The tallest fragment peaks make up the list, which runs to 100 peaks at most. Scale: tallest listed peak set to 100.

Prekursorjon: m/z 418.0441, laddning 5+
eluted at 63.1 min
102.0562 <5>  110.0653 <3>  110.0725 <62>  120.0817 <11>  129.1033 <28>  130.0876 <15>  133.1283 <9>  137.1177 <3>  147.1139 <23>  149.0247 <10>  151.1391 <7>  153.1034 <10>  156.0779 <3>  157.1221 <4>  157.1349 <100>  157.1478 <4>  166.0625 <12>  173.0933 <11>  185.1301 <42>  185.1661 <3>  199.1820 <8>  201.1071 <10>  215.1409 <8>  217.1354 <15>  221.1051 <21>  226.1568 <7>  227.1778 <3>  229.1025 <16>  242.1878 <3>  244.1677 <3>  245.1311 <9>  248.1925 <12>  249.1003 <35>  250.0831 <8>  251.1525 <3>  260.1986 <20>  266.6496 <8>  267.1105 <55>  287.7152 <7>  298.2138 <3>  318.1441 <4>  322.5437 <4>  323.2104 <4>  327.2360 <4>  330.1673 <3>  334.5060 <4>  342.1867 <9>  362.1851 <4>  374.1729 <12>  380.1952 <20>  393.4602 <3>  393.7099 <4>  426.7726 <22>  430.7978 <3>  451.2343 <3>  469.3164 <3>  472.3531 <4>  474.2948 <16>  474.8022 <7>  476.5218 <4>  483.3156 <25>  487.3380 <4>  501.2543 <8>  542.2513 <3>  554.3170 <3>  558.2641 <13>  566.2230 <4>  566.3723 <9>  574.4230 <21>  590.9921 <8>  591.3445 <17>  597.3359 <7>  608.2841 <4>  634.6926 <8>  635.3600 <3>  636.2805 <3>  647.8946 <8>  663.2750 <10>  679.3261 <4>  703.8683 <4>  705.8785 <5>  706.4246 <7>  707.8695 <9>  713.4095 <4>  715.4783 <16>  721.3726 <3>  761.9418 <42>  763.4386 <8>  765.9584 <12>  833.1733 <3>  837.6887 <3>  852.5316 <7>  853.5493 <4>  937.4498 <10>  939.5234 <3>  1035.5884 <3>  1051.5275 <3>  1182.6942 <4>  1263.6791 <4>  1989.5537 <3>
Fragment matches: {"y(1) +K": 147.1139, "y(2) +L": 260.1986, "y(4) +LV": 472.3531, "y(6) +DK": 715.4783, "y(7) +H": 852.5316, "y(7)^2": 426.7726, "y(8)^2 +I": 483.3156, "y(8)^3": 322.5437, "y(10)^2 +TD": 591.3445, "y(11)^2 +L": 647.8946, "y(12)^2 +M": 713.4095, "y(13)^2 +P": 761.9418, "y(16)^3 +LEH": 634.6926, "b(2) +IA": 185.1301, "b(3) +L": 298.2138, "y(1)-18": 129.1033, "y(1)-17": 130.0876, "y(2)-18": 242.1878, "y(8)-17^2": 474.8022, "a(2)": 157.1349, "internal PM-28": 201.1071, "internal LT": 215.1409, "internal PM": 229.1025, "internal ML": 245.1311, "internal EH-18": 249.1003, "internal IH": 251.1525, "internal EH": 267.1105, "internal LTD": 330.1673, "internal PML": 342.1867, "internal LEH-18": 362.1851, "internal LEH": 380.1952, "internal ALEH": 451.2343, "internal PMLTD": 558.2641, "E immonium": 102.0562, "H immonium": 110.0725}
Sequences that fit:
- IALEHPMLTDIHDKLVLK: 0.99
Chemical formula: C95H160N24O26S | Calculated monoisotopic mass: 2085.1656 Da | Precursor mass error: +8.8 ppm | Cleavages seen: 12 of 17 | Protein's organism: Homo sapiens | Residues whose order the peaks leave open: I1-A2, E4-H5, T9-D10, D13-K14, L15-V16

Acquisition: The sample under study is from Homo sapiens. Recorded for this sample: extract: whole proteome; method: triplex SILAC (light/medium/heavy), basic reversed-phase fractionation, Q Exactive; silac mix: light lenalidomide 1 uM, medium lenalidomide 10 uM, heavy DMSO; fraction: 02. Cleaved with trypsin. Fragmented by HCD.